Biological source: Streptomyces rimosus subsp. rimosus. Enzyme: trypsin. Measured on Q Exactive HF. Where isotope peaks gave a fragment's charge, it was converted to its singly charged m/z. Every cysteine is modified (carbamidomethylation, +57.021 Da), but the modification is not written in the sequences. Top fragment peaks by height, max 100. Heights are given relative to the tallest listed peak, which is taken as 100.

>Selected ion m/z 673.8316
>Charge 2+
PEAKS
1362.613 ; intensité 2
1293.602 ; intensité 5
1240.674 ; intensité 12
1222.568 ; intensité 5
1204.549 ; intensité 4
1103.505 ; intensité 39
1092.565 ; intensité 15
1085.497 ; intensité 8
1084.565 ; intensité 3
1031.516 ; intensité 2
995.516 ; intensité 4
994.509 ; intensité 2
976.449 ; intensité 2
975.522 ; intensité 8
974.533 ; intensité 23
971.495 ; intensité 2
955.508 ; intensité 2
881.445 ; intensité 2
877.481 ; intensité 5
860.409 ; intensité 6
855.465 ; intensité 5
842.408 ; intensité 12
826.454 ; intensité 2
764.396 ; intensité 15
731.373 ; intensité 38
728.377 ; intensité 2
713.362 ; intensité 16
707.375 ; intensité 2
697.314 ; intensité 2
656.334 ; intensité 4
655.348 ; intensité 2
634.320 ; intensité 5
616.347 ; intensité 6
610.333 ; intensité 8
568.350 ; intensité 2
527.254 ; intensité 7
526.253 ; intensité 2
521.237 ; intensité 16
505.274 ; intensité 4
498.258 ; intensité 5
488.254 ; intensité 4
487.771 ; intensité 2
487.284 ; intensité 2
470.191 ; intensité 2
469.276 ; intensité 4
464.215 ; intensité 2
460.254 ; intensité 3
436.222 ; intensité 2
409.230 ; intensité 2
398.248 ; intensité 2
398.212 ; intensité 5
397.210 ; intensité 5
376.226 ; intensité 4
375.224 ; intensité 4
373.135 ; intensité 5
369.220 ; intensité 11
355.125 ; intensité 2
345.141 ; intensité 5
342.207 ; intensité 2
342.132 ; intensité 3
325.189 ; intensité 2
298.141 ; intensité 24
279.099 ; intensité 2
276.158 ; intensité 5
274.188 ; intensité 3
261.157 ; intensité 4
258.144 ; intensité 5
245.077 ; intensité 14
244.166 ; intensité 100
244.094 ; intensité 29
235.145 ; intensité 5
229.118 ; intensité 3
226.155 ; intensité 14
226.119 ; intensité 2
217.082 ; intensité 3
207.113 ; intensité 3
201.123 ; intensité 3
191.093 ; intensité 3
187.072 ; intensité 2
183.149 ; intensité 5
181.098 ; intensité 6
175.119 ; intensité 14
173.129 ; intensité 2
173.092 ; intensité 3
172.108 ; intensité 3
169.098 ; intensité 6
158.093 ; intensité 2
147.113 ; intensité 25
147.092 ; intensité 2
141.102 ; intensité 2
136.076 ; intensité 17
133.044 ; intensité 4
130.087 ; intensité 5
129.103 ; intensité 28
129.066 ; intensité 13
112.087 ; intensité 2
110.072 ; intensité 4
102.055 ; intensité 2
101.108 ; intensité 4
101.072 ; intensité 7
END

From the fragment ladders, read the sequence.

The uncharged mass of the precursor at m/z 673.8316 (2+) is 1345.649 Da.

y series, read from the C-terminus, starting from water plus a proton (19.018):
y1 147.113: +128.095 = K
y2 244.166: +97.053 = P
y4 487.284: +243.118 = a gap, perhaps D + K, or G + W, or R + S
y6 707.375: +220.091 = a gap, perhaps G + Y
y7 764.396: +57.021 = G
y8 877.481: +113.085 = L/I
y9 974.533: +97.052 = P
Difference between MH+ and the last y ion: 372.12 = residues not identified by this step

The b ladder begins at 1.007 (a proton) and is read from the N-terminus:
b ion 129.066: +128.059 = a gap, perhaps Q, or A + G
b ion 244.094: +115.028 = D
b ion 373.135: +129.041 = E
b ion 470.191: +97.056 = P
b ion 697.314: +227.123 = a gap, perhaps A + R, or L/I + N, or Q + V
b ion 1103.505: +406.191 = residues not identified by this step
From the last b ion to the whole peptide (MH+, less water): 225.14 = a gap, perhaps K + P

From b 697.314, y 707.375 and the neutral mass: 57.03 = G
From b 697.314, y 487.284 and the neutral mass: 163.07 = Y

What the steps support is [128.059]DEPLGGY[243.118]PK; they leave the rest open. L stands for leucine or isoleucine, which have the same mass.

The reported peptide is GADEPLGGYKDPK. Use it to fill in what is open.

128.059: GA, 128.059 by calculation
243.118: KD, 243.122 by calculation
The whole peptide comes to 1345.651 Da, against 1345.649 measured.

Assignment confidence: 99%
Peak annotations: a2 at 101.072, immonium K at 101.108, immonium E at 102.055, b2 at 129.066, y1-H2O at 129.103, y1-NH3 at 130.087, immonium Y at 136.076, y1 at 147.113, internal AD at 187.072, internal DE-CO at 217.082, y2-H2O at 226.155, b3 at 244.094, y2 at 244.166, internal DE at 245.077, internal PLGG at 325.189, internal DEP at 342.132, a4 at 345.141, b4-H2O at 355.125, b4 at 373.135, internal EPLG at 397.210, internal GYKD at 464.215, y4-H2O at 469.276, b5 at 470.191, y4 at 487.284, y9++ at 487.771, internal PLGGY at 488.254, internal PLGGYK at 616.347, b8 at 697.314, y6 at 707.375, y7 at 764.396, y8 at 877.481, y9 at 974.533, b11-H2O at 1085.497, b11 at 1103.505